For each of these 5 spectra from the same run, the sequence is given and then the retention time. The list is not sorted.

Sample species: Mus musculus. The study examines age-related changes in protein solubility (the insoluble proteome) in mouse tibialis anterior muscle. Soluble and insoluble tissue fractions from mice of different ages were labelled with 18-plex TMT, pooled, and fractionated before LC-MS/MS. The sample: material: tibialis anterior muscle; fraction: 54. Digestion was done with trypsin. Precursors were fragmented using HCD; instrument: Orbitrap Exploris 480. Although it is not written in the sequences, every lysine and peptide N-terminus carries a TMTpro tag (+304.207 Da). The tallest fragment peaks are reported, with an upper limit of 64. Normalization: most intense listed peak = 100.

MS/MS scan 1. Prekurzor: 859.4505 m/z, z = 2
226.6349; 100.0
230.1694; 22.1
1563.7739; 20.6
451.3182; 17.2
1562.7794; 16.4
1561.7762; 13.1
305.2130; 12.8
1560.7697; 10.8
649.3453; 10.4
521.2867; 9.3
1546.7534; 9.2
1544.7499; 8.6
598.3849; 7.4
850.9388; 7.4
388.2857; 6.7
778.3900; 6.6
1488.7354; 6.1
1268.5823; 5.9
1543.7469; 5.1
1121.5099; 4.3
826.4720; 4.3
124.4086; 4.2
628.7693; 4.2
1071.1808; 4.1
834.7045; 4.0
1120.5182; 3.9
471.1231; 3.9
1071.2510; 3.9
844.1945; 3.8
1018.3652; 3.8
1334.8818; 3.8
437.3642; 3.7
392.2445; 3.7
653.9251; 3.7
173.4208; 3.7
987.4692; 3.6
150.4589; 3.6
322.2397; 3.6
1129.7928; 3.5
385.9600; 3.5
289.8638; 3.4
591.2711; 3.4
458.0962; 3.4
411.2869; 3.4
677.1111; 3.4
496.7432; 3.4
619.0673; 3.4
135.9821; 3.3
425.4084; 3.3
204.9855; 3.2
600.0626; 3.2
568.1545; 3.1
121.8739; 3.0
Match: SEQENNNFK
Estimated probability: 99%
Fragment assignments:
451.3182 → y1
598.3849 → y2
826.4720 → y4
392.2445 → b1
521.2867 → b2
649.3453 → b3
778.3900 → b4
1120.5182 → b7
850.9388 → p-NH3++
305.2130 → intact tag
1121.5099 → b7 iso1
Recorded at 38.2 min

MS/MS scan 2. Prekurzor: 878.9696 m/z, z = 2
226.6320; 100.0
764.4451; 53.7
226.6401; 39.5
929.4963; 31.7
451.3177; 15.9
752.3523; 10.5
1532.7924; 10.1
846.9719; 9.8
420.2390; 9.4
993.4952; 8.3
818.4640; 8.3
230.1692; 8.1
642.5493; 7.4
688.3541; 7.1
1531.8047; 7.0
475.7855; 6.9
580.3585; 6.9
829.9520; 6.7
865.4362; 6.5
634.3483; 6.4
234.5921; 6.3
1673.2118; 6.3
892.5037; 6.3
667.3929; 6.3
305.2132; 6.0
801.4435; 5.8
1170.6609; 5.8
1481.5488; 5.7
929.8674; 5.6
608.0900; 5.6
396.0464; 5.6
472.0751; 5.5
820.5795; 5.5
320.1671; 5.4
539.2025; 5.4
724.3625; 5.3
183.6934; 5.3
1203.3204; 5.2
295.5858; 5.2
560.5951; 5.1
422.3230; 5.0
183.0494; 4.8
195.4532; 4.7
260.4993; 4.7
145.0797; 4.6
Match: DGM(+15.99)QLQPSEK
Estimated probability: 99%
Fragment assignments:
451.3177 → y1
580.3585 → y2
667.3929 → y3
764.4451 → y4
892.5037 → y5
420.2390 → b1
752.3523 → b4
865.4362 → b5
993.4952 → b6
688.3541 → b4-CH4SO
801.4435 → b5-CH4SO
929.4963 → b6-CH4SO
724.3625 → a4
846.9719 → p-CH4SO++
305.2132 → intact tag
Recorded at 43.9 min

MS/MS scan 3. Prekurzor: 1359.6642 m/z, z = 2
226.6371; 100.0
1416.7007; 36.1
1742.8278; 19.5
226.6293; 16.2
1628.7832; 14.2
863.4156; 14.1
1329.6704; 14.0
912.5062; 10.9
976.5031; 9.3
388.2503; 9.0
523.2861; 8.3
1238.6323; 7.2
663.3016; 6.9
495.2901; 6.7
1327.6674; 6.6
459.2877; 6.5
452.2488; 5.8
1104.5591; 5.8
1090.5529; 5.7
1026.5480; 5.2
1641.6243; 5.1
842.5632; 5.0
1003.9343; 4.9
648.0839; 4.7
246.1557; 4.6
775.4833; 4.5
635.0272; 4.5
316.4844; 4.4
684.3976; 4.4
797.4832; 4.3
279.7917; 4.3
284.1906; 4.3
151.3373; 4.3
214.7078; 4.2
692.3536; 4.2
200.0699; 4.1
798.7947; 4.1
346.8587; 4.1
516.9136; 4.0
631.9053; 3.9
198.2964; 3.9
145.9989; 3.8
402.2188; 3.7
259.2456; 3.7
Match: M(+15.99)APQLDNPDSPQQISISNSEAR
Estimated probability: 99%
Fragment assignments:
246.1557 → y2
663.3016 → y6
863.4156 → y8
1104.5591 → y10
1329.6704 → y12
1416.7007 → y13
1628.7832 → y15
452.2488 → b1
523.2861 → b2
976.5031 → b6
1090.5529 → b7
1742.8278 → b13
459.2877 → b2-CH4SO
684.3976 → b4-CH4SO
797.4832 → b5-CH4SO
912.5062 → b6-CH4SO
1026.5480 → b7-CH4SO
1238.6323 → b9-CH4SO
495.2901 → a2
1327.6674 → p-CH4SO++
Recorded at 83.7 min

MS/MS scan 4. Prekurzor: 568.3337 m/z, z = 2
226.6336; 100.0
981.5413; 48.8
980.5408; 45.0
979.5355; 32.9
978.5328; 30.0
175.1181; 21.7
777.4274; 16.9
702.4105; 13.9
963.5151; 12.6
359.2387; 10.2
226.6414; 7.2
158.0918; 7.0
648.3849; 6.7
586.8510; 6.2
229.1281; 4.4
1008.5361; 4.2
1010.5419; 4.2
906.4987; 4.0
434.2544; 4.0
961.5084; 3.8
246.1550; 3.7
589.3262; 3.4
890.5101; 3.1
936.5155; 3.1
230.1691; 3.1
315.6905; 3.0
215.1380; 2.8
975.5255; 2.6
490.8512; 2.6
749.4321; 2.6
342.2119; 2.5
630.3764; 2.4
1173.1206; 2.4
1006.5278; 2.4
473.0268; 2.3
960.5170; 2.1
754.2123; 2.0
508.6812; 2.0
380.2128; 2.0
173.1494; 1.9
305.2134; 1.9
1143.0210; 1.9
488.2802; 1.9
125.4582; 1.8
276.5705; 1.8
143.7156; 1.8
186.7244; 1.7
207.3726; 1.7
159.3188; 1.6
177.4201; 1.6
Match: ELTELAR
Estimated probability: 99%
Fragment assignments:
175.1181 → y1
246.1550 → y2
359.2387 → y3
488.2802 → y4
589.3262 → y5
702.4105 → y6
434.2544 → b1
648.3849 → b3
777.4274 → b4
890.5101 → b5
158.0918 → y1-NH3
229.1281 → y2-NH3
342.2119 → y3-NH3
630.3764 → b3-H2O
749.4321 → a4
305.2134 → intact tag
Recorded at 59.0 min

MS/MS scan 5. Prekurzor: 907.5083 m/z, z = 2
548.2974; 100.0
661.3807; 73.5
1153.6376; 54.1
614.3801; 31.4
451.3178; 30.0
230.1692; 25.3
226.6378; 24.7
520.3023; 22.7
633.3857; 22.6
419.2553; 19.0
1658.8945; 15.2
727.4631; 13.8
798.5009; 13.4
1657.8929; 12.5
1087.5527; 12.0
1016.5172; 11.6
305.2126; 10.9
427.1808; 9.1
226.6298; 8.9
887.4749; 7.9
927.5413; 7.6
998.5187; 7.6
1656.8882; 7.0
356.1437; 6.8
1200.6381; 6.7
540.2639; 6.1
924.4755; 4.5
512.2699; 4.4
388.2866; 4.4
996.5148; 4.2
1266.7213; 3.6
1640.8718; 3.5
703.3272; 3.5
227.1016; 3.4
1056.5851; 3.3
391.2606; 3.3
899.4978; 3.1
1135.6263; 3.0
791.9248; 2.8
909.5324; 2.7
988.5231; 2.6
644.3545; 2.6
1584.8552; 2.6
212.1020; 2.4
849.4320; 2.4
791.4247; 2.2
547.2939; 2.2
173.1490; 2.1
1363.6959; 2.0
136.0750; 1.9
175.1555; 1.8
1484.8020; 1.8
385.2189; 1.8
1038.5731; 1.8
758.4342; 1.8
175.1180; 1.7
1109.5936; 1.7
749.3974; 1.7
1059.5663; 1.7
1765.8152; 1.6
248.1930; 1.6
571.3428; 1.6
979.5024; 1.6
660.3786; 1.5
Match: NEIPEEALYK
Estimated probability: 99%
Fragment assignments:
451.3178 → y1
614.3801 → y2
727.4631 → y3
798.5009 → y4
927.5413 → y5
1056.5851 → y6
1153.6376 → y7
1266.7213 → y8
419.2553 → b1
548.2974 → b2
661.3807 → b3
758.4342 → b4
887.4749 → b5
1016.5172 → b6
1087.5527 → b7
1200.6381 → b8
1363.6959 → b9
909.5324 → y5-H2O
1038.5731 → y6-H2O
1135.6263 → y7-H2O
644.3545 → b3-NH3
391.2606 → a1
520.3023 → a2
633.3857 → a3
988.5231 → a6
1059.5663 → a7
227.1016 → int PE
356.1437 → int PEE
427.1808 → int PEEA
540.2639 → int PEEAL
703.3272 → int PEEALY
136.0750 → immonium Y
305.2126 → intact tag
Recorded at 88.0 min